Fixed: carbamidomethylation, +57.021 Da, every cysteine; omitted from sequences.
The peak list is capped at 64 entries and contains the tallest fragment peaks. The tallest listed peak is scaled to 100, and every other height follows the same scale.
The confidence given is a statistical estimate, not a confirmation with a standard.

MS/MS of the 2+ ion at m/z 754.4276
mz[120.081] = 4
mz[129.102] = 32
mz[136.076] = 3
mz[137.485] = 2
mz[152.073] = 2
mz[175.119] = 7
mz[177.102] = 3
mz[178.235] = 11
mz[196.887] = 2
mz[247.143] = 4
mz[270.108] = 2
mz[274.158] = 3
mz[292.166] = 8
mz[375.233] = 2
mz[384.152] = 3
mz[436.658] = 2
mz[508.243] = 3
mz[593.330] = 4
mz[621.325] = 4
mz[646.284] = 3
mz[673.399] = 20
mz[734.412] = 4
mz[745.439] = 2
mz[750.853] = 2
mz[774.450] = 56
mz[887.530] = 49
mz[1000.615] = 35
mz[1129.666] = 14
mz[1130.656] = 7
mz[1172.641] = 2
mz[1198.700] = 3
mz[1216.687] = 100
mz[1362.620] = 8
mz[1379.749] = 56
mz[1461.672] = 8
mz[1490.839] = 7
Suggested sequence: KYSELITGLQTVR
Probability: 0.99
Other possibilities: nothing close
Chemical formula: C67H114N18O21 | Theoretical neutral mass: 1506.8406 Da | Precursor error: +0.0 ppm | Cleavages seen: 9 of 12 | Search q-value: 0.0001 | Precursor neutral mass: 1506.841 Da
Marked peaks:
- 1216.687: y11
- 1379.749: y12
- 774.450: y7
- 887.530: y8
- 1000.615: y9
- 673.399: y6
- 1129.666: y10
- 292.166: b2
- 175.119: y1
- 734.412: b6
- 621.325: b5
- 593.330: a5
- 136.076: immonium Y
- 508.243: b4
- 274.158: b2-H2O
- 375.233: y3

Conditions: Species in the dataset: Spodoptera frugiperda and Trichoplusia ni. Sample details: strain: High Five; material: cells; extract: tryptic peptides, high pH reversed-phase prefractionated; method: MaxQuant Andromeda peak list, HCD FTMS. Protease used: trypsin. Fragment peaks have been charge-reduced to 1+ wherever their charge could be determined.